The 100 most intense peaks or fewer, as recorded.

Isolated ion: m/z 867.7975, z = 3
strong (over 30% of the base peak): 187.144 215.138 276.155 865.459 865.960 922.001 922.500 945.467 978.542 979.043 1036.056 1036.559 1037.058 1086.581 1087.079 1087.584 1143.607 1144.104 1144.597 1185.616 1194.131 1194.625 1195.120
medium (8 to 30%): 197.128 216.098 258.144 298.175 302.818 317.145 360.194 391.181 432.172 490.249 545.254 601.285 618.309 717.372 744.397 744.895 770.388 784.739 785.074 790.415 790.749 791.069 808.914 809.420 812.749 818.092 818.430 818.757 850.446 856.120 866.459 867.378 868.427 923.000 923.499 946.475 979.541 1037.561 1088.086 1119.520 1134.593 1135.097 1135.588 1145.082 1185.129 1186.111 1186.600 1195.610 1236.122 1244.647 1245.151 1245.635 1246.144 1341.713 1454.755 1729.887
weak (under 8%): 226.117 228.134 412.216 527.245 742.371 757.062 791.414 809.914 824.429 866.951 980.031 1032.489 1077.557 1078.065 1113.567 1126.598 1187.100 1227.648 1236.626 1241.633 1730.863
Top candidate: LTTNTDLILEVLRSSPMVQVDEK (prob. 0.99)
Modified residues: none
Matched intensity: 80%
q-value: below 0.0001
Protein match: La-related protein 4 (Larp4, Q8BWW4)
What each peak is:
276.16: y2
391.18: y3
490.25: y4
618.31: y5
717.37: y6
945.47: y8
1032.49: y9
1119.52: y10
744.40: y13++
808.91: y14++
1729.89: y15
865.46: y15++
922.00: y16++
978.54: y17++
1036.06: y18++
1086.58: y19++
1143.61: y20++
1194.13: y21++
1244.65: y22++
215.14: b2
258.14: y2-H2O
601.29: y5-NH3
1077.56: y19-H2O++
1134.59: y20-H2O++
1135.10: y20-NH3++
1185.13: y21-H2O++
1185.62: y21-NH3++
1236.12: y22-NH3++
197.13: b2-H2O
298.18: b3-H2O
412.22: b4-H2O
742.37: b7-NH3
187.14: a2
216.10: int TN
228.13: int VQ
317.15: int TTN
432.17: int TNTD
744.90: y13++ isotope
809.42: y14++ isotope
865.96: y15++ isotope
866.46: y15++ 2nd isotope
922.50: y16++ isotope
923.00: y16++ 2nd isotope
923.50: y16++ 3rd isotope
946.48: y8 isotope
979.04: y17++ isotope
979.54: y17++ 2nd isotope
1036.56: y18++ isotope
1037.06: y18++ 2nd isotope
1037.56: y18++ 3rd isotope
1078.07: y19-H2O++ isotope
1087.08: y19++ isotope
1087.58: y19++ 2nd isotope
1088.09: y19++ 3rd isotope
1144.10: y20++ isotope
1144.60: y20++ 2nd isotope
1186.11: y21-NH3++ isotope
1194.63: y21++ isotope
1195.12: y21++ 2nd isotope
1236.63: y22-NH3++ isotope
1245.15: y22++ isotope

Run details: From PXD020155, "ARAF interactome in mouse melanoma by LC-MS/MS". The origin of the sample is Mus musculus. Conditions of this sample: strain: NRAS-mutated mouse melanoma cells; material: cultured melanoma cells; medium: HAM F-12 with 10% fetal bovine serum; extract: anti-ARAF immunoprecipitation, on-bead tryptic digest. The digesting enzyme was trypsin. The peptide ions were fragmented by HCD; the mass spectrometer was Q Exactive HF-X.